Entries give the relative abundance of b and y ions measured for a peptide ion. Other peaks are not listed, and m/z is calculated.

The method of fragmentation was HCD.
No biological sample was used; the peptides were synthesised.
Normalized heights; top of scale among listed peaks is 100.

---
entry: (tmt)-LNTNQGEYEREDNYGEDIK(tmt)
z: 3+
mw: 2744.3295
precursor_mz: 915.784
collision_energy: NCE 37
Mz: [343.254, 376.276, 457.297, 489.360, 558.345, 604.387, 672.388, 717.862, 733.429, 734.367, 782.384, 790.451, 798.889, 800.446, 839.897, 857.468, 880.420, 896.919, 953.514, 973.452, 978.450, 986.510, 1006.961, 1037.482, 1067.557, 1071.482, 1094.503, 1128.996, 1145.027, 1149.574, 1182.584, 1185.538, 1202.049, 1278.616, 1311.627, 1678.787]
y: [36, 51, 22, 100, 12, 21, 15, 8, 6, 17, 4, 25, 2, 15, 54, 7, 13, 6, 9, 6, 4, 22, 3, 3, 23, 5, 6, 36, 4, 5, 4, 4, 10, 10, 4, 2]
annotation: ["b1", "y1", "b2", "y2", "b3", "y3", "b4", "b10++", "y4", "y10++", "b11++", "y5", "y11++", "b5", "b12++", "b6", "y12++", "b13++", "y6", "y14++", "b14++", "b7", "b15++", "y15++", "y7", "b16++", "y16++", "b17++", "y17++", "b8", "y8", "b18++", "y18++", "b9", "y9", "b12"]

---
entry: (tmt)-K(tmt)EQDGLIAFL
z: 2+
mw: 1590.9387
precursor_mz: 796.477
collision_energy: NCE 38
Mz: [279.170, 508.792, 565.335, 587.428, 621.877, 657.395, 716.471, 730.929, 959.556, 1016.578, 1129.662, 1242.746, 1313.783]
y: [9, 46, 100, 3, 59, 41, 2, 3, 4, 4, 8, 3, 2]
annotation: ["y2", "b5++", "b6++", "b1", "b7++", "b8++", "b2", "b9++", "b4", "b5", "b6", "b7", "b8"]

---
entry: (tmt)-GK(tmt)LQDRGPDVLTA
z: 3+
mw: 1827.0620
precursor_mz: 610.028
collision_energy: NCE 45
Mz: [191.103, 287.192, 322.728, 379.270, 443.300, 500.813, 578.864, 607.375, 655.901, 713.414, 762.949, 828.457, 1000.619]
y: [34, 3, 7, 9, 17, 47, 9, 2, 3, 100, 9, 7, 7]
annotation: ["y2", "b1", "b2++", "b3++", "b4++", "b5++", "b6++", "b7++", "b8++", "b9++", "b10++", "y8", "b5"]

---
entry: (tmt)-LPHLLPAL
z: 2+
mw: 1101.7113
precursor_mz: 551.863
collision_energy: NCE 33
Mz: [203.139, 300.192, 343.254, 345.729, 402.271, 413.276, 440.307, 450.797, 486.316, 577.366, 690.450, 803.534]
y: [6, 100, 18, 73, 33, 9, 3, 6, 9, 36, 46, 76]
annotation: ["y2", "y3", "b1", "b4++", "b5++", "y4", "b2", "b6++", "b7++", "b3", "b4", "b5"]

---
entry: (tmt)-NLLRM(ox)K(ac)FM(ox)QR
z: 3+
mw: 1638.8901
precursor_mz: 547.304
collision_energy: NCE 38
Mz: [175.119, 303.178, 344.213, 363.745, 384.197, 450.213, 457.297, 522.315, 570.381, 595.849, 597.281, 767.387, 873.518]
y: [74, 23, 38, 45, 3, 10, 100, 17, 39, 20, 19, 7, 11]
annotation: ["y1", "y2", "b1", "b4++", "y5++", "y3", "b2", "b6++", "b3", "b7++", "y4", "y5", "b5"]

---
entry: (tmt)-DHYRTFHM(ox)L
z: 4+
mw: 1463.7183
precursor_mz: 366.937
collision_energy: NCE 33
Mz: [132.102, 241.632, 267.812, 279.137, 301.494, 323.163, 345.197, 350.517, 396.203, 401.214, 451.738, 482.256, 492.242, 525.272, 593.801, 645.319, 1049.537]
y: [9, 12, 2, 3, 2, 3, 72, 1, 13, 21, 34, 19, 1, 100, 25, 3, 2]
annotation: ["y1", "b2++", "b4+++", "y2", "b5+++", "b3++", "b1", "b6+++", "b7+++", "b4++", "b5++", "b2", "y7++", "b6++", "b7++", "b3", "b6"]

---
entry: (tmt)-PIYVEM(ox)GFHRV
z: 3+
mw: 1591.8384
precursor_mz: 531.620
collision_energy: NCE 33
Mz: [206.127, 274.187, 279.661, 308.172, 381.689, 411.246, 440.307, 446.211, 495.745, 558.315, 603.370, 615.336, 660.336, 702.439, 762.372, 831.481, 891.414, 978.517, 990.483, 1035.538]
y: [4, 9, 4, 7, 15, 21, 48, 7, 4, 11, 100, 46, 1, 42, 18, 26, 15, 1, 2, 3]
annotation: ["y3++", "y2", "y4++", "y5++", "y6++", "y3", "b2", "y7++", "y8++", "y4", "b3", "y5", "b9++", "b4", "y6", "b5", "y7", "b6", "y8", "b7"]

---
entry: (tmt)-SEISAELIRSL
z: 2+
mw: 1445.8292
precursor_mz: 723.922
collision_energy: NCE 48
Mz: [132.102, 219.134, 317.202, 375.235, 446.245, 488.319, 559.329, 601.403, 614.859, 646.361, 658.375, 717.398, 730.446, 801.483, 846.441, 888.515, 959.525, 1001.599, 1072.609, 1130.642]
y: [9, 11, 46, 21, 100, 20, 38, 15, 2, 55, 1, 50, 2, 5, 75, 11, 11, 6, 2, 2]
annotation: ["y1", "y2", "b1", "y3", "b2", "y4", "b3", "y5", "b9++", "b4", "b10++", "b5", "y6", "y7", "b6", "y8", "b7", "y9", "b8", "y10"]

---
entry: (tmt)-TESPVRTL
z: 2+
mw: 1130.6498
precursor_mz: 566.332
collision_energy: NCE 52
Mz: [132.102, 233.150, 331.218, 389.251, 450.261, 460.260, 547.292, 585.372, 644.345, 672.404, 743.414, 801.446]
y: [8, 10, 22, 5, 2, 61, 100, 7, 4, 9, 5, 2]
annotation: ["y1", "y2", "b1", "y3", "b6++", "b2", "b3", "y5", "b4", "y6", "b5", "y7"]

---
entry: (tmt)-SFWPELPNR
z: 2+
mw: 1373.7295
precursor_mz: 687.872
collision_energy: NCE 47
Mz: [175.119, 289.162, 317.202, 386.215, 464.271, 499.299, 628.341, 650.350, 725.394, 747.403, 876.445, 911.473, 1058.542]
y: [71, 3, 100, 36, 77, 39, 3, 41, 13, 2, 10, 2, 1]
annotation: ["y1", "y2", "b1", "y3", "b2", "y4", "y5", "b3", "y6", "b4", "b5", "y7", "y8"]

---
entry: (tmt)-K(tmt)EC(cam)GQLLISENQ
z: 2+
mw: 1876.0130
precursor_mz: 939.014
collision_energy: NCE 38
Mz: [147.076, 261.119, 477.194, 587.428, 587.836, 644.378, 700.920, 716.471, 744.436, 808.958, 865.979, 876.501, 933.523, 1061.581, 1174.665, 1287.750, 1400.834]
y: [5, 10, 1, 5, 100, 74, 15, 4, 5, 3, 2, 1, 2, 13, 11, 8, 2]
annotation: ["y1", "y2", "y4", "b1", "b6++", "b7++", "b8++", "b2", "b9++", "b10++", "b11++", "b3", "b4", "b5", "b6", "b7", "b8"]

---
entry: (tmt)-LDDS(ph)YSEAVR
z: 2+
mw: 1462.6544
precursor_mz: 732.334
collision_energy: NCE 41
Mz: [175.119, 274.187, 343.254, 345.224, 458.281, 474.267, 561.299, 573.308, 724.362]
y: [100, 8, 21, 32, 39, 6, 9, 36, 10]
annotation: ["y1", "y2", "b1", "y3", "b2", "y4", "y5", "b3", "y6"]

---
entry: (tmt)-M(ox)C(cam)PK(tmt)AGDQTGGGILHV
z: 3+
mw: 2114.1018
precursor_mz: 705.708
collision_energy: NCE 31
Mz: [255.145, 368.229, 377.206, 496.277, 527.270, 531.796, 617.820, 681.849, 732.373, 760.884, 789.394, 789.944, 817.905, 869.959, 874.447, 881.484, 930.989]
y: [79, 15, 3, 3, 3, 3, 21, 6, 6, 3, 6, 6, 52, 3, 82, 3, 100]
annotation: ["y2", "y3", "b1", "b4++", "y11++", "b5++", "b7++", "b8++", "b9++", "b10++", "b11++", "y14++", "b12++", "y15++", "b13++", "y9", "b14++"]